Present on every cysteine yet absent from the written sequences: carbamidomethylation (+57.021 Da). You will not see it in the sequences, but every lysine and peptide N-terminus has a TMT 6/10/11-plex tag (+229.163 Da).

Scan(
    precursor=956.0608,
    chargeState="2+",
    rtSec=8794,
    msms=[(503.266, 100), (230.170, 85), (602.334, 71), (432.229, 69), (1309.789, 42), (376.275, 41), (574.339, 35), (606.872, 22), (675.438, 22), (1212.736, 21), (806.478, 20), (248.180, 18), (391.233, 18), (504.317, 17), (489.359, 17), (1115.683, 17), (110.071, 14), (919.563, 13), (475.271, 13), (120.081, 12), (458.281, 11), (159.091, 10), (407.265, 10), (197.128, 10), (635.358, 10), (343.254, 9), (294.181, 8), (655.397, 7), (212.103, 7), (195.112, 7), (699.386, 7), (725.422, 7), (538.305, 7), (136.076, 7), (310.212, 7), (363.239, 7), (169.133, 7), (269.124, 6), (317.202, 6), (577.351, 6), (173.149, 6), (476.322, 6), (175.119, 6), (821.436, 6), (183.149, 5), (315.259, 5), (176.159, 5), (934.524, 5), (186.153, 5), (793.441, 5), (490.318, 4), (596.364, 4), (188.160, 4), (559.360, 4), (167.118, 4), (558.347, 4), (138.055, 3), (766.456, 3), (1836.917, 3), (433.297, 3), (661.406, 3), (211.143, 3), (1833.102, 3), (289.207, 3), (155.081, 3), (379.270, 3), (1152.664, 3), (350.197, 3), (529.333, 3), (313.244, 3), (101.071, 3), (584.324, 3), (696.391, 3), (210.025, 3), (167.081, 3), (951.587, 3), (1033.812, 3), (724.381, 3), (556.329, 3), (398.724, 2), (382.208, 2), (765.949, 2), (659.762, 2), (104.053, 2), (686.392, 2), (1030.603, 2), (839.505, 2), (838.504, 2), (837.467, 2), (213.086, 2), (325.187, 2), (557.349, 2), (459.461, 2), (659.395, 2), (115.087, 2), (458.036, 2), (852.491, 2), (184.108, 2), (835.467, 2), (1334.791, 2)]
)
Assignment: SDAVPPPVIMWLK, probability 99%
Chemical formula: C85[13C]8H149N17[15N]2O21S
Theoretical neutral mass: 1910.1105 Da
Error: -1.8 ppm
Share of listed intensity explained: 73%
Backbone bonds with an ion: 11 of 12
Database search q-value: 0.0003
Protein match: Hemicentin-1 (Hmcn1, D3YXG0)
Location: 3644-3656
Order not fixed by the main ion series: P7-V8
Peak labels: 104.053 -> imm. M | 159.091 -> imm. W | 167.118 -> int. PP-CO | 169.133 -> int. VP-CO | 195.112 -> int. PP | 197.128 -> int. VP | 230.170 -> cleaved tag | 289.207 -> a1 | 294.181 -> int. VPP | 310.212 -> int. PVI | 317.202 -> b1 | 376.275 -> y1 | 391.233 -> int. VPPP | 407.265 -> int. PPVI | 432.229 -> b2 | 475.271 -> a3 | 489.359 -> y2 | 503.266 -> b3 | 504.317 -> int. PPPVI | 538.305 -> int. PPVIM | 558.347 -> y7 2+ | 574.339 -> a4 | 584.324 -> b4-H2O | 602.334 -> b4 | 606.872 -> y8 2+ | 635.358 -> int. PPPVIM | 655.397 -> y9 2+ | 675.438 -> y3 | 699.386 -> b5 | 724.381 -> int. PPVIMW | 806.478 -> y4 | 919.563 -> y5 | 1115.683 -> y7 | 1212.736 -> y8 | 1309.789 -> y9

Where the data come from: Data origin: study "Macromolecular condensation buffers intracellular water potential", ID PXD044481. The analysed material came from Mus musculus. Recorded for this sample: material: primary lung fibroblasts; tmt channels: control, hypoosmotic, hyperosmotic, low temperature, high temperature (duplicates) mixed in one run. Peptides were produced with trypsin as the protease. Spectra were acquired by HCD fragmentation; the instrument was Q Exactive.